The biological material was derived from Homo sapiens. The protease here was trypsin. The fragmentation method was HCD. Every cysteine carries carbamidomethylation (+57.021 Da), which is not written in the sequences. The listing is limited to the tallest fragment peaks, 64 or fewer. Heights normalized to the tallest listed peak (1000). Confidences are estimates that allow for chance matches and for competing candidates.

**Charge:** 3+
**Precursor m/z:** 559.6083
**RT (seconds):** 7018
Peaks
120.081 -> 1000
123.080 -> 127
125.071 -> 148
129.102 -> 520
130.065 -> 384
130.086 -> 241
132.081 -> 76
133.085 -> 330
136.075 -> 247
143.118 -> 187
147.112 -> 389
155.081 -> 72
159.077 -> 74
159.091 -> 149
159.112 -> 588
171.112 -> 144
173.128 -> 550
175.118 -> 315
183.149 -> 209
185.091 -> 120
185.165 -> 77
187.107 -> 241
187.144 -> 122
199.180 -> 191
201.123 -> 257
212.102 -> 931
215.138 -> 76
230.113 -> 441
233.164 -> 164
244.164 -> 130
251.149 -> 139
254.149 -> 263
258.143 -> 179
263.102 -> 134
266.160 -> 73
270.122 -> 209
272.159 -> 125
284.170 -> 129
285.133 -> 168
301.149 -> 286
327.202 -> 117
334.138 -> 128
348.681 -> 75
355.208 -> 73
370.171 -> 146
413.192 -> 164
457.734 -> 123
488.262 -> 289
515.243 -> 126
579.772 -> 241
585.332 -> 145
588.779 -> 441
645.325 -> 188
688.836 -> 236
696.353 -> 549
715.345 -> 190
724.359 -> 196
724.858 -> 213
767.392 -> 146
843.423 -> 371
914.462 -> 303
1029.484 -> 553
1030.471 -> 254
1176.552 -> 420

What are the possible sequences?
(carb)-SVASLFDAFHAGFHK (0.99)

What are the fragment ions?
120.081 imm(F) | 129.102 y(1)-H2O | 130.086 y(1)-NH3 | 143.118 int VA-CO | 147.112 y(1) | 159.077 int AS | 171.112 int VA | 173.128 int SL-CO | 201.123 int SL | 212.102 b(2)-H2O | 230.113 b(2) | 254.149 int ASL-H2O | 258.143 int VAS | 263.102 int FD | 266.160 y(2)-H2O | 272.159 int ASL | 284.170 y(2) | 285.133 int FH | 301.149 b(3) | 334.138 int FDA | 348.681 y(6)++ | 370.171 b(4)-H2O | 413.192 int FHAG | 457.734 y(8)++ | 488.262 y(4) | 515.243 y(9)++ | 579.772 y(10)-H2O++ | 588.779 y(10)++ | 645.325 y(11)++ | 688.836 y(12)++ | 696.353 y(6) | 715.345 y(13)-H2O++ | 724.359 y(13)++ | 724.858 y(13)++ isotope | 843.423 y(7) | 914.462 y(8) | 1029.484 y(9) | 1176.552 y(10)

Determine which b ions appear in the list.
b2 and b3.

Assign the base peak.
The ion at m/z 120.081 is imm(F), corresponding to the immonium ion of phenylalanine.